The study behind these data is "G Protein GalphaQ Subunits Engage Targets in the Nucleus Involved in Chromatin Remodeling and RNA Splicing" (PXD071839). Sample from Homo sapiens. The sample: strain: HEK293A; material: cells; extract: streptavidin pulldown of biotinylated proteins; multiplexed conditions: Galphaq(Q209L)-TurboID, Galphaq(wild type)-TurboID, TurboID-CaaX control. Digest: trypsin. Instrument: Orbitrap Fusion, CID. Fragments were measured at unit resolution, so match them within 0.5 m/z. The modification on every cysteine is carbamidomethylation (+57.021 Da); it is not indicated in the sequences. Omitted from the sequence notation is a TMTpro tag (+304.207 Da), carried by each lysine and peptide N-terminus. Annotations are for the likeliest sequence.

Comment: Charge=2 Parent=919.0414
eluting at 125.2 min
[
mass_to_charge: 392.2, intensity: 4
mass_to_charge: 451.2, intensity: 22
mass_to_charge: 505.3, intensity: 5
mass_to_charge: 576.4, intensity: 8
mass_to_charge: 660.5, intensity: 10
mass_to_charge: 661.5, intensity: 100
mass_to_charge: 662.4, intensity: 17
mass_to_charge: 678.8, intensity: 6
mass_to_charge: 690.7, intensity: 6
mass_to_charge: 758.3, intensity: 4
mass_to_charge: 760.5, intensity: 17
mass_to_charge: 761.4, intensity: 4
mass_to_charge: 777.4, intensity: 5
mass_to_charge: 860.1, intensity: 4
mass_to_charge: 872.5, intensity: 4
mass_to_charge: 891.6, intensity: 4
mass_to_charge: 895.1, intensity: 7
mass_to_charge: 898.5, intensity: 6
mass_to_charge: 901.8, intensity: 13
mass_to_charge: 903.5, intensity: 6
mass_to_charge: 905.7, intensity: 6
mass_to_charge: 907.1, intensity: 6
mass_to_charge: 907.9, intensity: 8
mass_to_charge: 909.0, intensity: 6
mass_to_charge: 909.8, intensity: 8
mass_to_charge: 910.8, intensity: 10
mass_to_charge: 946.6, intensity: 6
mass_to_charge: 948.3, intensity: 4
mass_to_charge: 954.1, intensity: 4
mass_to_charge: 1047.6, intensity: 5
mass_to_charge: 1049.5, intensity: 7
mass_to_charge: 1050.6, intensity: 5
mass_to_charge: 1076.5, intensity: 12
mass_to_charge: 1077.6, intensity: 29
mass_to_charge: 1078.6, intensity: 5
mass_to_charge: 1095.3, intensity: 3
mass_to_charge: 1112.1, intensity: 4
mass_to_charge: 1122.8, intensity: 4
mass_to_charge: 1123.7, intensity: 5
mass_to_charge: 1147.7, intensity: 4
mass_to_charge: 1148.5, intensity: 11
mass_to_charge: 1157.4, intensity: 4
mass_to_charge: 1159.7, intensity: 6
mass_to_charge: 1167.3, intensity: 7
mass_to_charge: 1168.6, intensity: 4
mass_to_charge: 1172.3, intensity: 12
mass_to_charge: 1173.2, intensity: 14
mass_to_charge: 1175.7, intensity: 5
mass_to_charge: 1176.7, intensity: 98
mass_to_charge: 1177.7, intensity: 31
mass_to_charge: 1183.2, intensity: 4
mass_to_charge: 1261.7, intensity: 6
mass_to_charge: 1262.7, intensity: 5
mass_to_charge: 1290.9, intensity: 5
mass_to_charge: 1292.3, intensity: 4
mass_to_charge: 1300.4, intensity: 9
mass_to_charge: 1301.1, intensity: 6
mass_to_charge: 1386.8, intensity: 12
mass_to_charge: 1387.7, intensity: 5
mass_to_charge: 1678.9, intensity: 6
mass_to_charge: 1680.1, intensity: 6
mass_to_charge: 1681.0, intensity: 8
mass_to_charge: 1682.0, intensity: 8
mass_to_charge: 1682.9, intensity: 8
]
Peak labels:
y_1: 451.2
y_3: 661.5
y_4: 760.5
y_5: 946.6
y_8: 1147.7
y_9: 1261.7
b_1: 392.2
b_2: 505.3
b_3: 576.4
b_5: 777.4
b_7: 891.6
b_8: 1077.6
b_9: 1176.7
b_11: 1386.8
b_9-17: 1159.7
a_8: 1049.5
parent-18^2+: 909.8
y_4 M+1: 761.4
b_8 M+1: 1078.6
b_9 M+1: 1177.7
y_9 M+1: 1262.7
b_11 M+1: 1387.7
Leading candidate: SLANSGGWVPIK
Assignment confidence: very strong
Lower-ranked matches: n/a
Formula: C72[13C]14H139N17[15N]4O22 | Calculated monoisotopic mass: 1836.0755 Da | Share of listed intensity explained: 58% | Cleavages seen: 9 of 11 | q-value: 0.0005 | Measured neutral mass: 1836.068 Da | Order not fixed by the main ion series: P10-I11